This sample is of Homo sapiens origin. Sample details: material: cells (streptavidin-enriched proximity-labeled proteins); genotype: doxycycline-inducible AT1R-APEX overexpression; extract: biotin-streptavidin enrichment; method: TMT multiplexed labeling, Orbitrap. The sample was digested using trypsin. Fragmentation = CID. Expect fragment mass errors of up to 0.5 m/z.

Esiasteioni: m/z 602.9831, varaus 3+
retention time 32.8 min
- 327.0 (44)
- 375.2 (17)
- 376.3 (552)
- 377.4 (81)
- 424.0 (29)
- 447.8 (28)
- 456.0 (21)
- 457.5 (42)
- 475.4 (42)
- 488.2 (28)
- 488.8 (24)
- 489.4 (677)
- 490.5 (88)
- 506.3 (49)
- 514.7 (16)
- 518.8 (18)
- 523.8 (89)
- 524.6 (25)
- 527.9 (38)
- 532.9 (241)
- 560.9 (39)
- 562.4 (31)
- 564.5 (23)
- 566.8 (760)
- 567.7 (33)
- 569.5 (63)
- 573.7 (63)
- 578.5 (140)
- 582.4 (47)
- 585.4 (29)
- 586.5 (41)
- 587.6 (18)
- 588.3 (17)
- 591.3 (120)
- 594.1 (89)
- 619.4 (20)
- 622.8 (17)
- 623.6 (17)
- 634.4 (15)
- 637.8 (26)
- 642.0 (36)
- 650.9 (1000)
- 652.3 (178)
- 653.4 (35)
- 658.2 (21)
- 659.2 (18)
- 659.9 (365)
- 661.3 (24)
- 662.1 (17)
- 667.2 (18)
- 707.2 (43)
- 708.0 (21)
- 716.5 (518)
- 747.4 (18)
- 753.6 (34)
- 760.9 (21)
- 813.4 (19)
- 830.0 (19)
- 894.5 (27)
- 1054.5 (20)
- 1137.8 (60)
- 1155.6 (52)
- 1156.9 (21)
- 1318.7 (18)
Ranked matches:
  [TMT6plex]-LYSEGDC[Carbamidomethyl]TYLK[TMT6plex]	0.99
Mods: a TMT 6/10/11-plex tag on the N-terminus, carbamidomethylation on C7 and a TMT 6/10/11-plex tag on K11; Monoisotopic mass: 1805.9275 Da; Precursor error: -0.0 ppm; Share of listed intensity explained: 62%; Backbone bonds with an ion: 6 of 10; Source protein: Methylcrotonoyl-CoA carboxylase subunit alpha, mitochondrial (MCCC1, Q96RQ3); Residues: 589-599; Species: Homo sapiens; Neutral mass: 1805.927 Da; Termini: one end was not made by the enzyme; Residues the ladder does not order: L1-Y2, S3-D6
Ions assigned:
376.3  y1
377.4  y1 13C
447.8  b6^2+
457.5  y5^2+
489.4  y2
490.5  y2 13C
506.3  b2
527.9  b7^2+
578.5  b8^2+
650.9  b9-H2O^2+
652.3  y3
653.4  y3 13C
659.9  b9^2+
716.5  b10^2+
753.6  y4
894.5  b6
1054.5  b7
1155.6  b8
1318.7  b9